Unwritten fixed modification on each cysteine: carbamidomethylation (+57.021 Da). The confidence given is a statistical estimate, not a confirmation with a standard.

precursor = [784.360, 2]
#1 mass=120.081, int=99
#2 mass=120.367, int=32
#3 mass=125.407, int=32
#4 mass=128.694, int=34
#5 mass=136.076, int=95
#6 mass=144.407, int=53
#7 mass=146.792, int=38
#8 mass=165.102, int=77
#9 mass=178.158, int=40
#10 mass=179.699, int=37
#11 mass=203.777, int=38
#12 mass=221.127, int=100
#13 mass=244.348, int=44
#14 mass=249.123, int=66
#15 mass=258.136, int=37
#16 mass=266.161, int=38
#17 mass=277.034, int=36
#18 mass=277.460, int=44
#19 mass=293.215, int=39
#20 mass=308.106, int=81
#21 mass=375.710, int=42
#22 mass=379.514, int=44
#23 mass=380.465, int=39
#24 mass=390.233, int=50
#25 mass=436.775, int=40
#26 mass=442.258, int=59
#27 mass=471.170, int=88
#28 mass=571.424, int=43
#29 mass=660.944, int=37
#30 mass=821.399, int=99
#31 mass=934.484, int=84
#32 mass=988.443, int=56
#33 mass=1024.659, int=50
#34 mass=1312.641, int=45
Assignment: FCYYIGATSDAATK (90%)
Modified residues: only the fixed ones; Elemental formula: C70H102N16O23S; Calculated monoisotopic mass: 1566.7024 Da; Explained intensity: 32%
Ion assignments:
120.081,imm. F
136.076,imm. Y
308.106,b(2)
390.233,y(4)
471.170,b(3)
821.399,y(9)
934.484,y(10)

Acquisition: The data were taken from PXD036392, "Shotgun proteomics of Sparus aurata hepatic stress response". The sample analysed here came from Sparus aurata. Sample conditions: material: liver; trial: net handling; time: 45 days. Proteins were subjected to digestion with trypsin. MS instrument: Q Exactive.